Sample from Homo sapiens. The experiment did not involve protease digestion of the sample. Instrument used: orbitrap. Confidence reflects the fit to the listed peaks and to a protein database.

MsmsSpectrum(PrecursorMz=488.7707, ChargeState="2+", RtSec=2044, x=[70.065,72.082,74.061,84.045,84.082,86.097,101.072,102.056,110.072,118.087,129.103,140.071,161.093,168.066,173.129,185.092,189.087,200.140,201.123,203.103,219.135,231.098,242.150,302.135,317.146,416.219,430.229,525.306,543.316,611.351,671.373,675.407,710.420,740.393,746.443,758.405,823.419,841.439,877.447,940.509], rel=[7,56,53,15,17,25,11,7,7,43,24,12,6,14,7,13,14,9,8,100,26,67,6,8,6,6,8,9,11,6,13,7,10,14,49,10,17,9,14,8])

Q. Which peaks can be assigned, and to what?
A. {"a2": 203.10, "b2": 231.10, "imm V": 72.08, "a1": 74.06, "y7": 746.44, "y1": 118.09, "y2": 219.14, "imm L/I": 86.10, "imm K-NH3": 84.08, "imm E-H2O": 84.05, "int. ST": 189.09, "b7-H2O": 740.39, "b6": 671.37, "imm Q": 101.07, "b5": 543.32, "b7": 758.41, "int. AK": 200.14, "b5-H2O": 525.31, "b8-H2O": 841.44, "b4": 430.23, "b3": 302.14, "y2-H2O": 201.12, "y6": 675.41, "imm E": 102.06, "int. IQ": 242.15, "int. QST": 317.15, "y4-H2O": 416.22, "int. ST-CO": 161.09}

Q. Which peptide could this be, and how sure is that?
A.
* TEAKIQSTV (0.99)

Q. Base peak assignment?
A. The peak at m/z 203.103 comes from a2, that is, the first 2 residues (TE), charge 1+, minus CO.

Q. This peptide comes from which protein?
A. BOS complex subunit NOMO1 (NOMO1, Q15155), residues 156 to 164 (other genes whose proteins hold it: 2).

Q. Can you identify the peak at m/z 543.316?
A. At m/z 543.316 the ion is b5, which denotes the first 5 residues (TEAKI), charge 1+.

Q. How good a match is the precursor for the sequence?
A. The deviation from the calculated m/z of 488.7691 is +3.2 ppm.